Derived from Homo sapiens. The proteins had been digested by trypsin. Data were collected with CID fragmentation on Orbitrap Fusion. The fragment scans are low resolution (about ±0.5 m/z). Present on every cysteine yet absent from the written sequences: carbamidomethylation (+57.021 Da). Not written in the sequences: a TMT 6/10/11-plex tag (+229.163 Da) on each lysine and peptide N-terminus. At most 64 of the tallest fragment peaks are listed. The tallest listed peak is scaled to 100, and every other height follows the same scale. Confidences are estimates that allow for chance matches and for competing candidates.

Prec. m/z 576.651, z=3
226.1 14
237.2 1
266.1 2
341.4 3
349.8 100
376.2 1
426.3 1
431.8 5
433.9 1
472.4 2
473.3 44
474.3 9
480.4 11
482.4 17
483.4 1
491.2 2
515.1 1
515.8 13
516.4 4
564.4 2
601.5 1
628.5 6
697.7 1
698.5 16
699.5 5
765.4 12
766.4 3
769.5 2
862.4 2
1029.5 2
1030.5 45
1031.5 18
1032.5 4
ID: YQEDPPAPQPK
Est. probability: 99%
Calculated mass: 1726.9296 Da; Share of listed intensity explained: 88%; Source protein: Tight junction protein 2 (TJP2, Q9UDY2); Residues: 479-489; Taxon: Homo sapiens; Observed mass: 1726.931 Da
Peak assignments: y2 = 473.3; y4 = 698.5; y4++ = 349.8; y5 = 769.5; y7++ = 482.4; b4 = 765.4; b5 = 862.4; b5++ = 431.8; b6++ = 480.4; b7 = 1030.5; b7++ = 515.8; b8++ = 564.4; b9++ = 628.5; y2 isotope = 474.3; y4 isotope = 699.5; b4 isotope = 766.4; b7 isotope = 1031.5